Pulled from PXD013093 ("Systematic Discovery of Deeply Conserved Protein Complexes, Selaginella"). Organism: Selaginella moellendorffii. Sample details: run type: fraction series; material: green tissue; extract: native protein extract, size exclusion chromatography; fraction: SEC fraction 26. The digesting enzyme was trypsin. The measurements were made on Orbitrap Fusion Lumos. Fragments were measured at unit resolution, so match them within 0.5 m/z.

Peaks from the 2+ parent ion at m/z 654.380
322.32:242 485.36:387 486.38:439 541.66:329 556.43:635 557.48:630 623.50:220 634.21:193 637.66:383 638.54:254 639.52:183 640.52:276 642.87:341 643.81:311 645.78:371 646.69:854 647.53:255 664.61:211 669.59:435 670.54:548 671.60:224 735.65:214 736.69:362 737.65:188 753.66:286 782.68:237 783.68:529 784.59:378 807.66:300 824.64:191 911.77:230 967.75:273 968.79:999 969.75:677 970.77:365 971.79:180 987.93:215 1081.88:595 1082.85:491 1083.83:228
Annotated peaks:
ion	m/z
y2	322.32
y3	485.36
y4	556.43
y5	669.59
y6	782.68
y8	967.75
b7-NH3	735.65
p-H2O^2+	645.78
Proposed peptide: LNLGQLLAYFR (confidence 98%)
Modified residues: none; Elemental formula: C62H98N16O15; Observed mass: 1306.745 Da; Order taken from the database: L1-L3, G4-Q5, F10-R11